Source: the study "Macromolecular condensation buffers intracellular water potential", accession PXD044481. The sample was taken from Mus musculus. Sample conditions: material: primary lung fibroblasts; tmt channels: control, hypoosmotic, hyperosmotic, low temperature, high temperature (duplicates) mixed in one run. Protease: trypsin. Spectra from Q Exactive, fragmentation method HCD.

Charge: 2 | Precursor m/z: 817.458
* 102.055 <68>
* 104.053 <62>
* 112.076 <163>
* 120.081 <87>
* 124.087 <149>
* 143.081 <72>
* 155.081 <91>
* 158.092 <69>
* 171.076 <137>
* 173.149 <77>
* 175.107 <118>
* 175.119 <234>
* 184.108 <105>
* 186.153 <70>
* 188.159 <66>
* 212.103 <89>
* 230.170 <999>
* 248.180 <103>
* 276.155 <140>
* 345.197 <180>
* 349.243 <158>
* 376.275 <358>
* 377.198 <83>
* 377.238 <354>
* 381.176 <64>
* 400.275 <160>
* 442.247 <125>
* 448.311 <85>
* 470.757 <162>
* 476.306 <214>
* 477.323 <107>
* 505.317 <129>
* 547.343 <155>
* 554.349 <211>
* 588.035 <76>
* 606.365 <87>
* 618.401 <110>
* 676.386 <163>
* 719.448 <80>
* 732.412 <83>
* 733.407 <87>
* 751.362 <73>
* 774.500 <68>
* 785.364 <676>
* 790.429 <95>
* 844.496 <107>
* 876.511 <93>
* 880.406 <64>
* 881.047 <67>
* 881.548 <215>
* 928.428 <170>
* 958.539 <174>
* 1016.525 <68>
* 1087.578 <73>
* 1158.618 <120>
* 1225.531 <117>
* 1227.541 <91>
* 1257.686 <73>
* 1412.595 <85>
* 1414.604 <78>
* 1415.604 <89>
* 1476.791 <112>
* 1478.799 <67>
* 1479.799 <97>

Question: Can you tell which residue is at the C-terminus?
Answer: Lysine (K)

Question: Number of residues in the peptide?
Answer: Number of residues: 11.

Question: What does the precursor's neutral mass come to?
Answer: 1632.901 Da, found by subtracting 1.00728 from the m/z and multiplying the difference by 2.

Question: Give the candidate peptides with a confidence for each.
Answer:
* [TMT6plex]-FVAEGGPELEK[TMT6plex] 90%

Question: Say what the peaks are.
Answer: 102.06 -> imm. E, 120.08 -> imm. F, 212.10 -> internal GGP, 230.17 -> cleaved tag, 349.24 -> a1, 376.28 -> y1, 377.24 -> b1, 448.31 -> a2, 476.31 -> b2, 505.32 -> y2, 547.34 -> b3, 618.40 -> y3, 676.39 -> b4, 733.41 -> b5, 790.43 -> b6, 844.50 -> y5, 958.54 -> y7, 1016.53 -> b8, 1087.58 -> y8, 1158.62 -> y9, 1257.69 -> y10

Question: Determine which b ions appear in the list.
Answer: b1, b2, b3, b4, b5, b6 and b8.

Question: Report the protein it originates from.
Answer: SURP and G-patch domain-containing protein 1 (Sugp1, Q8CH02), residues 194 to 204.